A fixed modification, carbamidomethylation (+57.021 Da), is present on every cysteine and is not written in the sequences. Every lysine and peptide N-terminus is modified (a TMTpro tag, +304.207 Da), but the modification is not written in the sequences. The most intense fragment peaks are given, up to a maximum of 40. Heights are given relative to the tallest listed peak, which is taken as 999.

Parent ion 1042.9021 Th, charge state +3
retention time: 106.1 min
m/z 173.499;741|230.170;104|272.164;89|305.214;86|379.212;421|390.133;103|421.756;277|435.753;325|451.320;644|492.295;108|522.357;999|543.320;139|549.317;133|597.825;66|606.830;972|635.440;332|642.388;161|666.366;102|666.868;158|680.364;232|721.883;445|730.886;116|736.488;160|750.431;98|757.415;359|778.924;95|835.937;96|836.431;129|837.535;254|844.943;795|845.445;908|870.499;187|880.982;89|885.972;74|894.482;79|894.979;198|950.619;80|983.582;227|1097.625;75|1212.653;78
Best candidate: THVDILNDFTLDVMEELTTLAK
Reliability: 0.99
Modified residues: only the fixed ones
Molecular formula: C127[13C]14H230N28[15N]4O44S
Monoisotopic mass: 3125.6815 Da
Mass error: +0.9 ppm
Share of listed intensity explained: 84%
Bond coverage: 17 of 21
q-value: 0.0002
Organism: Rattus norvegicus
Neutral mass: 3125.684 Da
Order not fixed by the main ion series: T1-H2, L11-D12, M14-E16
Explained peaks:
m/z 173.499;741 ?|230.170;104 ?|272.164;89 b2 2+|305.214;86 cleaved tag|379.212;421 b4 2+|390.133;103 MEE internal|421.756;277 ?|435.753;325 b5 2+|451.320;644 y1|492.295;108 b6 2+|522.357;999 y2|543.320;139 b2|549.317;133 b7 2+|597.825;66 b8-H2O 2+|606.830;972 b8 2+|635.440;332 y3|642.388;161 b3|666.366;102 ?|666.868;158 ?|680.364;232 b9 2+|721.883;445 b10-H2O 2+|730.886;116 b10 2+|736.488;160 y4|750.431;98 ?|757.415;359 b4|778.924;95 b11-NH3 2+|835.937;96 b12-H2O 2+|836.431;129 b12-NH3 2+|837.535;254 y5|844.943;795 b12 2+|845.445;908 b12 2+ M+1|870.499;187 b5|880.982;89 ?|885.972;74 b13-NH3 2+|894.482;79 b13 2+|894.979;198 ?|950.619;80 y6|983.582;227 b6|1097.625;75 b7|1212.653;78 b8

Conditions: Species of origin: Rattus norvegicus. Protein digestion was performed with trypsin. Acquisition: HCD on Orbitrap Fusion.